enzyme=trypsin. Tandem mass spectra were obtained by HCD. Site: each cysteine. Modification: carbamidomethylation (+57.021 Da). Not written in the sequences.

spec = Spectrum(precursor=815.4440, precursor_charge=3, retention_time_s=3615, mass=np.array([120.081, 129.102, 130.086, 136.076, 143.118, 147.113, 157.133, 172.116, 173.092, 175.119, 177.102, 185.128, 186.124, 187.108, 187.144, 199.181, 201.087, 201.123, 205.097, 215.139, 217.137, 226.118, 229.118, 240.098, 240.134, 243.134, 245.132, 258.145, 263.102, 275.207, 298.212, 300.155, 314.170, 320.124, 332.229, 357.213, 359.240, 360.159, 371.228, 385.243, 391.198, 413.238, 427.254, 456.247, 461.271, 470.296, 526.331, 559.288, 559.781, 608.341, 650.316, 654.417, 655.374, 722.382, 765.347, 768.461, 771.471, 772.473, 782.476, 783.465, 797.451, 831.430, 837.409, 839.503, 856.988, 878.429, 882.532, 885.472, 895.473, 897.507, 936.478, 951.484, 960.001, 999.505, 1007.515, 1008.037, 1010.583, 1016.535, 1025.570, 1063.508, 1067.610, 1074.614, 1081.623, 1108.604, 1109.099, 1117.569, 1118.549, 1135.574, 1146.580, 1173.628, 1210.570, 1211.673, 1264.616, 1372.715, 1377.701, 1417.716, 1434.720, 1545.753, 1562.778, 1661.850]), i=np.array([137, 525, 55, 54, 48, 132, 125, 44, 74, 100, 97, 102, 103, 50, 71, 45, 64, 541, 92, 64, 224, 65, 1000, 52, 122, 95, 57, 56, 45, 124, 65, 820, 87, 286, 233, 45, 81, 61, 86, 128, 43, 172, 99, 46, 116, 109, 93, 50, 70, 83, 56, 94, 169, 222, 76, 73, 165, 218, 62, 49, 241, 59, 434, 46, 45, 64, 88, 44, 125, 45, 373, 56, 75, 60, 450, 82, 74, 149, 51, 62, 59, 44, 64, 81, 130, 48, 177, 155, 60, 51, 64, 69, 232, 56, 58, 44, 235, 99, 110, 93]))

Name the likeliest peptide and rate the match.
VEAILEKVQGLEQAVDNFEGKK
Match probability: 99%
Close rivals: n/a

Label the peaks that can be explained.
120.081 is Imm-F, 129.102 is y1-H2O+, 130.086 is y1-NH3+, 147.113 is y1+, 157.133 is internal AI-CO, 173.092 is internal EA-CO, 185.128 is internal AI, 186.124 is internal GK, 201.087 is internal EA, 201.123 is a2+, 215.139 is internal LE-CO, 229.118 is b2+, 240.134 is internal EK-H2O, 243.134 is internal LE, 258.145 is internal EK, 275.207 is y2+, 298.212 is internal AIL, 300.155 is b3+, 314.170 is internal EAI, 332.229 is y3+, 357.213 is internal EKV, 371.228 is internal LEK, 385.243 is a4+, 413.238 is b4+, 427.254 is internal EAIL, 461.271 is y4+, 470.296 is internal LEKV, 559.288 is y10-H2O++, 559.781 is y10-NH3++, 608.341 is y5+, 722.382 is y6+, 783.465 is b7+, 831.430 is y15++, 837.409 is y7+, 882.532 is b8+, 895.473 is y16++, 936.478 is y8+, 951.484 is y17-NH3++, 960.001 is y17++, 1007.515 is y9+, 1010.583 is b9+, 1016.535 is y18++, 1067.610 is b10+, 1108.604 is y20++, 1109.099 is y20++ isotope, 1117.569 is y10-H2O+, 1118.549 is y10-NH3+, 1135.574 is y10+, 1264.616 is y11+, 1377.701 is y12+, 1434.720 is y13+, 1545.753 is y14-NH3+, 1562.778 is y14+, 1661.850 is y15+